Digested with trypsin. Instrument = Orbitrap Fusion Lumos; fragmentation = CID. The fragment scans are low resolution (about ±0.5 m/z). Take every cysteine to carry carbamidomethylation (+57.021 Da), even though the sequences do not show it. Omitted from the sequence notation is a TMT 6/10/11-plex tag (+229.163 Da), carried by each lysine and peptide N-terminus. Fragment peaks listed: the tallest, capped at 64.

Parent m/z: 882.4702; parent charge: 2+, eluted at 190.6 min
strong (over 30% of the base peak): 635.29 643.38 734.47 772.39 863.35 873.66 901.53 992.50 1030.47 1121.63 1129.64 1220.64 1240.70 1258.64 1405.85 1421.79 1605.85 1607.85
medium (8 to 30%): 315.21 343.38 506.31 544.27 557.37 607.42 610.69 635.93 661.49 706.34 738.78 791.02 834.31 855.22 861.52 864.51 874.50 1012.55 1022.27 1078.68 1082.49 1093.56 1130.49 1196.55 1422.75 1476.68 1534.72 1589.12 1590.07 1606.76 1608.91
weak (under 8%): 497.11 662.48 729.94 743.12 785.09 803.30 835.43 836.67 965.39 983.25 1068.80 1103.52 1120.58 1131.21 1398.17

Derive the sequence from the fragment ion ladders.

The precursor is at m/z 882.4702, its charge is 2+, and its neutral mass is 1762.926 Da.

y ladder, read from the C-terminal end, beginning with water plus a proton (19.018):
y(n) 544.27: +525.25 = a gap, not read here
y(n) 643.38: +99.11 = V
y(n) 772.39: +129.01 = E
y(n) 901.53: +129.14 = E
y(n) 1030.47: +128.94 = E
y(n) 1129.64: +99.17 = V
y(n) 1258.64: +129.00 = E
y(n) 1421.79: +163.15 = Y
From the final y ion to the whole peptide (MH+): 342.14 = L/I with the terminal +229.16

b ladder (N-terminus first), start = proton (1.007):
b1 343.38: +342.37 = L/I with the terminal +229.16
b2 506.31: +162.93 = Y
b3 635.29: +128.98 = E
b4 734.47: +99.18 = V
b5 863.35: +128.88 = E
b6 992.50: +129.15 = E
b7 1121.63: +129.13 = E
b8 1220.64: +99.01 = V
b10 1405.85: +185.21 = a gap that fits A + N, or G + Q (order open)
b11 1476.68: +70.83 = A
Difference between MH+ less water and the last b ion: 269.24 = a gap that fits L/I + R (order open)

That gives LYEVEEEV[185.21 Da]A[269.24 Da]; these steps do not settle the rest. Any L could be I.

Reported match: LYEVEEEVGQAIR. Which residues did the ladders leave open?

185.21: GQ, 185.080 by calculation
269.24: IR, 269.185 by calculation
The peptide's calculated mass is 1762.930 Da.

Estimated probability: 99%
Fragment ions: {"a1": 315.21, "b1": 343.38, "b2": 506.31, "y5": 544.27, "a3": 607.42, "b3": 635.29, "y6": 643.38, "b4": 734.47, "y7": 772.39, "b5": 863.35, "b5 isotope": 864.51, "precursor-H2O^2": 873.66, "y8": 901.53, "b6": 992.50, "y9-H2O": 1012.55, "y9": 1030.47, "a7": 1093.56, "b7-H2O": 1103.52, "b7": 1121.63, "y10": 1129.64, "y10 isotope": 1130.49, "b8": 1220.64, "y11": 1258.64, "b10": 1405.85, "y12": 1421.79, "y12 isotope": 1422.75, "b11": 1476.68}